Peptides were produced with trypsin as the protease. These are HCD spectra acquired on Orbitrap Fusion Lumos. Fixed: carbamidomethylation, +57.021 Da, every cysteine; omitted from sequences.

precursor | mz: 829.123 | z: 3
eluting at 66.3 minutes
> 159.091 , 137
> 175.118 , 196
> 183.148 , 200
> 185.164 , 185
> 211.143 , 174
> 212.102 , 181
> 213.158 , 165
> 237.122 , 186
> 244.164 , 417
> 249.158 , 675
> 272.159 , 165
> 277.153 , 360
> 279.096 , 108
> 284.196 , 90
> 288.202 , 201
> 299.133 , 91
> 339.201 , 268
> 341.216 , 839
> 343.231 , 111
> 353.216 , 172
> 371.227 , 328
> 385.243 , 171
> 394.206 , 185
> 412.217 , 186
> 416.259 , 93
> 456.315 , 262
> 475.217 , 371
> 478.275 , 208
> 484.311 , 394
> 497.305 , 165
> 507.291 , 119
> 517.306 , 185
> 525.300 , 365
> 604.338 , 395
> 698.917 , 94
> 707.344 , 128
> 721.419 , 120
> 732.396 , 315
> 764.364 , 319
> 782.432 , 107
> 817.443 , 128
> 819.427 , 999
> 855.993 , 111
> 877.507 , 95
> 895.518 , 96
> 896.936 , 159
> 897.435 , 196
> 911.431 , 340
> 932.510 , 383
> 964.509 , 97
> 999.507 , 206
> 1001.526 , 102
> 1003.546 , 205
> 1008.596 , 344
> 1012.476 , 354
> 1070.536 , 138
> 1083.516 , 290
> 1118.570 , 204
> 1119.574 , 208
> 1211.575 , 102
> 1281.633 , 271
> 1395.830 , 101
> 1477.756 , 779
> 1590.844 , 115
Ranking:
1. IVTGIPGGSILPVYDALSQSTQIR (prob. 0.99)
Monoisotopic mass: 2484.3588 Da | Measured neutral mass: 2484.347 Da | Order not shown by the fragments: I1-V2, T3-G4, P6-S9, P12-V13
Marked peaks:
- y1, 175.118
- IP-CO internal, 183.148
- a2, 185.164
- IP internal, 211.143
- PGG internal, 212.102
- b2, 213.158
- TGI internal, 272.159
- YD internal, 279.096
- y2, 288.202
- PGGS internal, 299.133
- a4, 343.231
- b4-H2O, 353.216
- b4, 371.227
- PGGSI internal, 412.217
- y3, 416.259
- a5, 456.315
- PVYD internal, 475.217
- b5, 484.311
- y4, 517.306
- PGGSIL internal, 525.300
- y5, 604.338
- y6, 732.396
- b9, 782.432
- y7, 819.427
- b10-H2O, 877.507
- b10, 895.518
- y8, 932.510
- y19++, 1001.526
- y9, 1003.546
- b11, 1008.596
- y10, 1118.570
- y10 isotope, 1119.574
- y11, 1281.633
- y13, 1477.756
- y14, 1590.844